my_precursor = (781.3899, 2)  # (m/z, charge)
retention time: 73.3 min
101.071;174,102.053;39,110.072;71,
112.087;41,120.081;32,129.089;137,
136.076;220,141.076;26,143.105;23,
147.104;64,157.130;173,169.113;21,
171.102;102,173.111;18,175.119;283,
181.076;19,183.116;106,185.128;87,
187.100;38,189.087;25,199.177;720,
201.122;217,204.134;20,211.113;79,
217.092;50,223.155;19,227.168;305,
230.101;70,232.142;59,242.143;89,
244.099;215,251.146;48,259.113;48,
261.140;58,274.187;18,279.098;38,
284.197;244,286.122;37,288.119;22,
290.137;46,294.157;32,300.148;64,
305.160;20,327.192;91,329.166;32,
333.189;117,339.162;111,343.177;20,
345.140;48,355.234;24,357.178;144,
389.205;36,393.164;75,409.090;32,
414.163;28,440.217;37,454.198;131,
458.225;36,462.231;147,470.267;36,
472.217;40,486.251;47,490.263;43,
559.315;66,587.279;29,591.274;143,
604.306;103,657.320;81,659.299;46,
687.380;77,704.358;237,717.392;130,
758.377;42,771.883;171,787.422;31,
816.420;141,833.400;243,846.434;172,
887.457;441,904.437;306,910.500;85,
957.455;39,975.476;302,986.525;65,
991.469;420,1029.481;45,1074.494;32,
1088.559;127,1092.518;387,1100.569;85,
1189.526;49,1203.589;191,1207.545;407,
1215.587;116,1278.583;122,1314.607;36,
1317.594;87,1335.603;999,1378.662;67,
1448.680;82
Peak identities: 112.087: imm. R-NH3; 175.119: y1; 189.087: int TS; 232.142: y2; 284.197: b3; 288.119: int ADT; 333.189: y3; 345.140: int GADT; 355.234: b4; 357.178: int LGAD; 462.231: y4; 591.274: y5; 659.299: y13-H2O++; 704.358: y6; 833.400: y7; 904.437: y8; 991.469: y9; 1092.518: y10; 1189.526: y11-H2O; 1207.545: y11; 1278.583: y12; 1317.594: y13-H2O; 1335.603: y13; 1448.680: y14
Matches: {"ILGADTSAELEETGR": 0.99}
Molecular formula: C64H108N18O27 | Theoretical neutral mass: 1560.7631 Da | Order not shown by the fragments: none

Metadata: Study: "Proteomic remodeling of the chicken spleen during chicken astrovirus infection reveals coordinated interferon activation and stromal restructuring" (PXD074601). The biological material was derived from Gallus gallus. The study asks how chicken astrovirus infection, linked to white chick syndrome, changes the spleen proteome. Twenty-one-day-old specific-pathogen-free White Leghorn chickens were orally infected with the virus or given PBS, and spleens taken 4 days later were compared by label-free quantitative proteomics and integrated with earlier RNA-seq data. Sample conditions: strain: specific-pathogen-free White Leghorn; material: spleen; time: 4 days post-infection. The peptides come from proteins digested with trypsin. Acquisition was done on Q Exactive.